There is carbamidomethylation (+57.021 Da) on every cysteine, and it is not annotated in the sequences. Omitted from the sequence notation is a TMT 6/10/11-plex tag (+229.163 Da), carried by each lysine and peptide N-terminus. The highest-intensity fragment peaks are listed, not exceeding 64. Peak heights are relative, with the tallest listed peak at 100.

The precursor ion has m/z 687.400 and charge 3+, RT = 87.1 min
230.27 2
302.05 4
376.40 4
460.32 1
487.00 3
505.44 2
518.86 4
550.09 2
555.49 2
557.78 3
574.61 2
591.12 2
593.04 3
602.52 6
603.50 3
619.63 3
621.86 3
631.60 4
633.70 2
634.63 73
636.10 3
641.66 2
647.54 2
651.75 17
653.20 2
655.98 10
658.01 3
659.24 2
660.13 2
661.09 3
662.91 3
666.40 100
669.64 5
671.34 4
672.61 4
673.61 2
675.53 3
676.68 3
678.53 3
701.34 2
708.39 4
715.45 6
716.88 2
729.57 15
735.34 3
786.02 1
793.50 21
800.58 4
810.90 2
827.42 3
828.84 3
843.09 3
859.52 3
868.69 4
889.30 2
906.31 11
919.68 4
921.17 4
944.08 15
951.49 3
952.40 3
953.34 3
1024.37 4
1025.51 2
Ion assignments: {"376.40": "y1", "634.63": "y9^2+", "678.53": "b4", "715.45": "y4", "793.50": "b5", "843.09": "b13^2+", "859.52": "y13^2+"}
Possible identities: {"IM[Oxidation]TSDSRPIVPLEK": "firm"}
Modifications: oxidation on M2
Bond coverage: 5 of 13
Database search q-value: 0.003
Taxon: Homo sapiens
Observed mass: 2059.178 Da

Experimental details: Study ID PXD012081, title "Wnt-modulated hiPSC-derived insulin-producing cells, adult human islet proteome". Sample species: Homo sapiens. Recorded for this sample: run type: fraction series; material: hiPSC-derived pancreatic endocrine cells and adult pancreatic islets (mixed in TMT pool); extract: basic pH reversed-phase peptide fraction. Enzyme: trypsin. Run on Orbitrap Fusion, fragmented with CID. Low-resolution MS/MS; allow 0.5 m/z on fragment masses.